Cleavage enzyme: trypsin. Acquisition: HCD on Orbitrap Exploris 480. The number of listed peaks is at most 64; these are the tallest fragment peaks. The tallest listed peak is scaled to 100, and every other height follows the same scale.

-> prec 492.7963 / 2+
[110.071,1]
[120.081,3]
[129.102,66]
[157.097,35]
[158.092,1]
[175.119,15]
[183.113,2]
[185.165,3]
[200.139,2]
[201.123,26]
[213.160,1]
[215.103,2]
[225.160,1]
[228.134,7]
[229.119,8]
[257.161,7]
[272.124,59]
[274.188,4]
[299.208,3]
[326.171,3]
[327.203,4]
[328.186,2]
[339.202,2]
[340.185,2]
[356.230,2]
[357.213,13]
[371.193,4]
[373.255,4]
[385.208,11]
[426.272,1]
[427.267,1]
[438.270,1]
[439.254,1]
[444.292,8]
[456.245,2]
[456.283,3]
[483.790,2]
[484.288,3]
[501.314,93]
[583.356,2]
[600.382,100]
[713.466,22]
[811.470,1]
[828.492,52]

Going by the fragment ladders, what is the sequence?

The 2+ precursor ion, m/z 492.7963, has neutral mass 983.578 Da.

Series: y; read from: C-terminus; start: water plus a proton (19.018):
y1 175.119: +156.101 = R
y2 274.188: +99.069 = V
y3 373.255: +99.067 = V
y4 444.292: +71.037 = A
y5 501.314: +57.022 = G
y6 600.382: +99.068 = V
y7 713.466: +113.084 = L/I
y8 828.492: +115.026 = D
Remainder from the last y ion to MH+: 156.09 = a gap that could be R, or G + V

b series, N-terminal end first, starting from the mass of a proton (1.007):
b? 157.097: +156.090 = a gap that could be R, or G + V
b? 272.124: +115.027 = D
b? 385.208: +113.084 = L/I

The steps fix [156.090 Da]DLVGAVVR, where a mass stands for residues that they leave open. Leu and Ile weigh the same, so both are written L.

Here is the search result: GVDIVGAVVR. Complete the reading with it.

GV accounts for the 156.090 gap (calc. 156.090).
Calculated mass 983.576 Da; observed 983.578 Da.

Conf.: secure, 99%
Ion assignments: y1 = 175.119; y2 = 274.188; y3 = 373.255; y4 = 444.292; y5 = 501.314; y6 = 600.382; y7 = 713.466; y8 = 828.492; b2 = 157.097; b3 = 272.124; b4 = 385.208; y1-NH3 = 158.092; y2-NH3 = 257.161; y3-NH3 = 356.230; y4-NH3 = 427.267; y6-NH3 = 583.356; y8-NH3 = 811.470; a2 = 129.102; a4 = 357.213; p-H2O++ = 483.790; int IV-CO = 185.165; int DI-CO = 201.123; int IV = 213.160; int VD = 215.103; int VGA = 228.134; int DI = 229.119; int VGAV = 327.203; int VDI = 328.186